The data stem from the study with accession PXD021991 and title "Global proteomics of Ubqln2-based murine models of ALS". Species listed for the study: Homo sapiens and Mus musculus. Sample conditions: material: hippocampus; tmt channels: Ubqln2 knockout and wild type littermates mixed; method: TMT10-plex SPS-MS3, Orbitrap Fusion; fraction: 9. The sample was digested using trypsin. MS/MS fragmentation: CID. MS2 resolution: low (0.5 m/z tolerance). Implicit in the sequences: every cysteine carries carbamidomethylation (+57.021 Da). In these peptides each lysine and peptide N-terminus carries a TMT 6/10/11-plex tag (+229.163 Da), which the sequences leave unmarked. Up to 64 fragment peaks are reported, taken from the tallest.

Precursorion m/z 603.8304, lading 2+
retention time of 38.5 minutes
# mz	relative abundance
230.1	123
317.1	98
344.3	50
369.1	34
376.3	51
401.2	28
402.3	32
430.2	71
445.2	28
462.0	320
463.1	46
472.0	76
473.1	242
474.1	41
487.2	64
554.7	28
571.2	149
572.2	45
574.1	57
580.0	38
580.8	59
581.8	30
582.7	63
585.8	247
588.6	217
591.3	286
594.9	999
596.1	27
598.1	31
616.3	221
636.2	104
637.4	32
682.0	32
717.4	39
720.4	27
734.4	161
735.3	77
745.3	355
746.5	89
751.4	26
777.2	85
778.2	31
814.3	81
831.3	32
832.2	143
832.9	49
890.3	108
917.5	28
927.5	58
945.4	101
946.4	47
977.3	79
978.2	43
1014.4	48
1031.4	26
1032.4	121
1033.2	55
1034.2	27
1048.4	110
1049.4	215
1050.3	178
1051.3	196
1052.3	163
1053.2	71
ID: SLGEESLSR
Probability correct: 0.99
Mods: only the fixed ones
Chemical formula: C47[13C]4H88N13[15N]O19
Theoretical neutral mass: 1205.6455 Da
Precursor mass error: +0.6 ppm
Bond coverage: 8 of 8
Protein match: 1-phosphatidylinositol 4,5-bisphosphate phosphodiesterase beta-3 (Plcb3, P51432)
Position in protein: 537-545
Protein's organism: Mus musculus
Peak identities: 317.1 -> b1; 430.2 -> b2; 462.0 -> y4; 463.1 -> y4 isotope; 487.2 -> b3; 574.1 -> y5-NH3; 591.3 -> y5; 594.9 -> p-H2O++; 616.3 -> b4; 745.3 -> b5; 746.5 -> b5 isotope; 777.2 -> y7; 778.2 -> y7 isotope; 814.3 -> b6-H2O; 832.2 -> b6; 890.3 -> y8; 945.4 -> b7; 946.4 -> b7 isotope; 1014.4 -> b8-H2O; 1032.4 -> b8; 1033.2 -> b8 isotope